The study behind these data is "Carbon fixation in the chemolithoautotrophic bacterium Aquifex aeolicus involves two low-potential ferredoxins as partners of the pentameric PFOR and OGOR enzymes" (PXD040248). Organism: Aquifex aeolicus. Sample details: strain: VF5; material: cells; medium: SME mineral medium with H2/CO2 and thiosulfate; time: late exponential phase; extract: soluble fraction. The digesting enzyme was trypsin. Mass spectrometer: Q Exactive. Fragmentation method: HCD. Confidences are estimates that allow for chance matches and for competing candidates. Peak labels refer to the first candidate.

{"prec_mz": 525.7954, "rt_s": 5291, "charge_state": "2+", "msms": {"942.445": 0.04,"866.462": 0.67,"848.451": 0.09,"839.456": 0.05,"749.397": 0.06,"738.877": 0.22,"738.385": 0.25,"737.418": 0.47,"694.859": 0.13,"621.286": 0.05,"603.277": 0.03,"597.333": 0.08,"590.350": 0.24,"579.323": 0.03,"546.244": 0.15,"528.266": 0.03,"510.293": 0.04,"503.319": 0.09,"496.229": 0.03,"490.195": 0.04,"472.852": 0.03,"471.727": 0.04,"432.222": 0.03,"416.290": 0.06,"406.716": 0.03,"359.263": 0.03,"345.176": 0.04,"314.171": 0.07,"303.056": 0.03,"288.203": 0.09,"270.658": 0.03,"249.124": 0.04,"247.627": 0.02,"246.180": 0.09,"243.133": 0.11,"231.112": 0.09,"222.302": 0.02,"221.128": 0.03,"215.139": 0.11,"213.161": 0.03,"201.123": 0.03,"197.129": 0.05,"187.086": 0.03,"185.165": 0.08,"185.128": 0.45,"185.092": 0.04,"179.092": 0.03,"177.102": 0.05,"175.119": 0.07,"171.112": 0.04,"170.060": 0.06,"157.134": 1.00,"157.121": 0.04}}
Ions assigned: y2 +VK 246.18 | y3 +L 359.26 | y4 +G 416.29 | y5 +S 503.32 | y6 +S 590.35 | y7 +F 737.42 | y8 +E 866.46 | b2 +AL 185.13 | b3 +E 314.17 | y8-H2O 848.45 | a2 157.13 | GL internal 171.11 | LV-CO internal 185.17 | LV internal 213.16 | LE-CO internal 215.14 | LE internal 243.13 | SSGL internal 345.18
Leading candidate: ALEFSSGLVK - confident, 99%
Monoisotopic mass: 1049.5757 Da
Backbone bonds with an ion: 7 of 9
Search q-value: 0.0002
Source protein: UvrABC system protein A (uvrA, O66911)
Taxon: Aquifex aeolicus
Order not fixed by the main ion series: A1-L2, V9-K10